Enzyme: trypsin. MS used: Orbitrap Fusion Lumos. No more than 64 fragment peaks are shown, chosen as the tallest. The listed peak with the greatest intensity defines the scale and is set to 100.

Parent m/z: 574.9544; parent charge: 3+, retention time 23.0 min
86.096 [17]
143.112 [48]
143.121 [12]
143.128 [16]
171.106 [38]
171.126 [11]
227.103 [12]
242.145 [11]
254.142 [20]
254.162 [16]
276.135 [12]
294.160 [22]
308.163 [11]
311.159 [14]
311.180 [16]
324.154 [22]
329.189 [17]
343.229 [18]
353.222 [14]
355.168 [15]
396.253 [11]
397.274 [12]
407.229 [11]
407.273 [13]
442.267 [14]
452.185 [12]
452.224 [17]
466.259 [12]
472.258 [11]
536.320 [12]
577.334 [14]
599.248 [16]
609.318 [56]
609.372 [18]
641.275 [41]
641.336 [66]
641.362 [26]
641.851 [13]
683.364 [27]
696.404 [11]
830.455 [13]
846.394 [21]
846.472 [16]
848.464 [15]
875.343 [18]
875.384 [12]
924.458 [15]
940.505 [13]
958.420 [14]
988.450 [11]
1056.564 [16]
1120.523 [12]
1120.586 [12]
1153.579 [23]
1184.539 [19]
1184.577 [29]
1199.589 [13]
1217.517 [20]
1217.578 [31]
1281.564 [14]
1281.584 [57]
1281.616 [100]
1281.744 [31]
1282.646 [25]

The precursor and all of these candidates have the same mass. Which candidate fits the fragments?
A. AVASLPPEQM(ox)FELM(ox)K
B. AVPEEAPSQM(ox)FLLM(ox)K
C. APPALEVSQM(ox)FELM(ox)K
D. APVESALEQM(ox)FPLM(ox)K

A fits best. Number of matched b and y ions: 10 for A, 2 for B, 4 for C and 2 for D.

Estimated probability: 0.90
Peak labels: 294.160 is y2, 407.229 is y3, 683.364 is y5, 958.420 is y7, 1184.539 is y9, 1281.584 is y10, 641.275 is y10²⁺, 242.145 is b3, 329.189 is b4, 442.267 is b5, 276.135 is y2-H2O, 343.229 is y3-CH4SO, 1120.523 is y9-CH4SO, 1217.578 is y10-CH4SO, 311.180 is b4-H2O, 143.121 is a2, 324.154 is PPE internal, 599.248 is PPEQM(ox) internal, 86.096 is immonium L/I